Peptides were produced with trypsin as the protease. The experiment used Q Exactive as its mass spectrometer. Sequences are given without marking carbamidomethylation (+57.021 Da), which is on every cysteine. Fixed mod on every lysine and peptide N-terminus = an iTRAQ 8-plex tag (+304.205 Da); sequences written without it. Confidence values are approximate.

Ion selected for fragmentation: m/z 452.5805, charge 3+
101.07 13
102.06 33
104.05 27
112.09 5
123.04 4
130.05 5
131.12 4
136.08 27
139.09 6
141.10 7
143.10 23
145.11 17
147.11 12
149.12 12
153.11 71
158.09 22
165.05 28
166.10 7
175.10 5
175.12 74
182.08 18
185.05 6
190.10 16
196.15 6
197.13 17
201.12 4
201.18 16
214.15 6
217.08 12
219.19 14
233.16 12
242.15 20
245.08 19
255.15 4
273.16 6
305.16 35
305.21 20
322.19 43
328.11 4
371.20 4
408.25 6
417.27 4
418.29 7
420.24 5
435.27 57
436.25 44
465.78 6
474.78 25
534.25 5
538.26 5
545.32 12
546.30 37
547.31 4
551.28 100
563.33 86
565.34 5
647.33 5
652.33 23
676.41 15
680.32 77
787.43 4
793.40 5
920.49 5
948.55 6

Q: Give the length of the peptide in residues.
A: Peptide length = 8 residues.

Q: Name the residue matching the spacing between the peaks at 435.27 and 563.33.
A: A residue mass of 128.06, that of glutamine (Q), matches the observed gap of 128.06.

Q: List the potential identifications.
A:
  MDELQLFR, near certain, 99%

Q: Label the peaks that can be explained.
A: 551.28 is b2; 563.33 is y4; 680.32 is b3; 175.12 is y1; 435.27 is y3; 436.25 is b1; 322.19 is y2; 546.30 is y4-NH3; 305.16 is y2-NH3; 102.06 is immonium E; 104.05 is immonium M; 652.33 is a3; 158.09 is y1-NH3; 305.21 is intact tag; 242.15 is LQ internal; 245.08 is DE internal; 676.41 is y5; 101.07 is immonium Q; 217.08 is DE-CO internal; 545.32 is y4-H2O; 408.25 is a1; 214.15 is LQ-CO internal; 112.09 is immonium R-NH3; 920.49 is y7; 793.40 is b4; 787.43 is y6-H2O

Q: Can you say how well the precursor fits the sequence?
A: By calculation the m/z is 452.5813, which means an error of -1.8 ppm.

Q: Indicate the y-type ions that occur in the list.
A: y1, y2, y3, y4, y5 and y7.

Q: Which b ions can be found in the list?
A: b1, b2, b3 and b4.

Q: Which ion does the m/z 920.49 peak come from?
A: The peak at m/z 920.49 comes from y7, that is, the last 7 residues (DELQLFR), charge 1+.